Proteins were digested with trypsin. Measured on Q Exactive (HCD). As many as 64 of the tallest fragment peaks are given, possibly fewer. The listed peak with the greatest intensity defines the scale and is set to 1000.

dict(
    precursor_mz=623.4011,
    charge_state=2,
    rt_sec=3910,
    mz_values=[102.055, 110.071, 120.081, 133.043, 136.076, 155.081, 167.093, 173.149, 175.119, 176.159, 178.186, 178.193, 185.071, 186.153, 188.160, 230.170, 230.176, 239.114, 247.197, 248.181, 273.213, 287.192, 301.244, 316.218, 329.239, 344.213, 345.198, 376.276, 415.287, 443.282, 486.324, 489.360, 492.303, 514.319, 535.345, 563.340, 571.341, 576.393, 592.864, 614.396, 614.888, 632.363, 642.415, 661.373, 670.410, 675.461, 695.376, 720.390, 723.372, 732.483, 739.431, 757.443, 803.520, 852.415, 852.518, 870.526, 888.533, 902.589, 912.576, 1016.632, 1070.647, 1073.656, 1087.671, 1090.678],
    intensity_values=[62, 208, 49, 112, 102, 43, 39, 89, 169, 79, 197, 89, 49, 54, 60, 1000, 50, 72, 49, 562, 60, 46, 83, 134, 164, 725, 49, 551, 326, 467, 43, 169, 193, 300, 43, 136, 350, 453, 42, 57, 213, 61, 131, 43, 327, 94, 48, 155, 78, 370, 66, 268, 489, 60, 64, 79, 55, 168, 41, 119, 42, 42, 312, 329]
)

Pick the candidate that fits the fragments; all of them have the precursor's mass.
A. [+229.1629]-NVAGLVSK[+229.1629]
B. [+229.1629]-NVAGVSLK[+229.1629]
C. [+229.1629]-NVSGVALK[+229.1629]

Best fit: B
Tally of matched b and y ions: 10 for A, 14 for B and 8 for C.

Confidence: secure, 99%
Fragment matches: cleaved tag 230.17, b1 344.21, y1 376.28, y6 803.52, b2 443.28, y3 576.39, y5 732.48, b4 571.34, b5 670.41, a2 415.29, b3 514.32, b6 757.44, parent-NH3(2+) 614.89, y2 489.36, y7 902.59, a1 316.22, a5 642.42, y4 675.46, b7 870.53, b6-H2O 739.43, b7-H2O 852.52, parent-H2O(2+) 614.40, a3 486.32